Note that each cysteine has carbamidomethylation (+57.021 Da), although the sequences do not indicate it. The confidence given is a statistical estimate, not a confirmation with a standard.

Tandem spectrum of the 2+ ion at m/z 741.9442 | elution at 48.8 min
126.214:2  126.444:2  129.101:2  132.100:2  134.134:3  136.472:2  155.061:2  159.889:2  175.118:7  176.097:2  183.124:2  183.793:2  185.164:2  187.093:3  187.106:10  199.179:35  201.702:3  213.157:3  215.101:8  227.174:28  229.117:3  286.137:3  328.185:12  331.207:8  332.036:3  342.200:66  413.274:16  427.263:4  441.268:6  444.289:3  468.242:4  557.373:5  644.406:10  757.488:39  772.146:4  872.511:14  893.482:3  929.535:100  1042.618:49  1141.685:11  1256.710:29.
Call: LLDVIGDLSLIGVR
Probability correct: 99%
Modified residues: none | Formula: C67H119N17O20 | Calculated monoisotopic mass: 1481.8817 Da | Bond coverage: 11 of 13 | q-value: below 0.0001 | Residues whose order the peaks leave open: G12-V13
Fragment matches:
* 175.118 = y1+
* 185.164 = int(VI-CO)
* 187.106 = int(DV-CO)
* 199.179 = a2+
* 213.157 = int(VI)
* 215.101 = int(DV)
* 227.174 = b2+
* 229.117 = int(LD)
* 286.137 = int(IGD)
* 328.185 = int(LDV)
* 331.207 = y3+
* 342.200 = b3+
* 413.274 = a4+
* 427.263 = y4-NH3+
* 441.268 = b4+
* 444.289 = y4+
* 557.373 = y5+
* 644.406 = y6+
* 757.488 = y7+
* 872.511 = y8+
* 929.535 = y9+
* 1042.618 = y10+
* 1141.685 = y11+
* 1256.710 = y12+

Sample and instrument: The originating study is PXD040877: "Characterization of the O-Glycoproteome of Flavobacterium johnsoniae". Species sampled: Flavobacterium johnsoniae UW101. Conditions of this sample: strain: UW101; material: soluble fraction; extract: SDS-PAGE gel bands, trypsin digest. Digestion of the proteins employed trypsin. These spectra were measured on Orbitrap Fusion Lumos.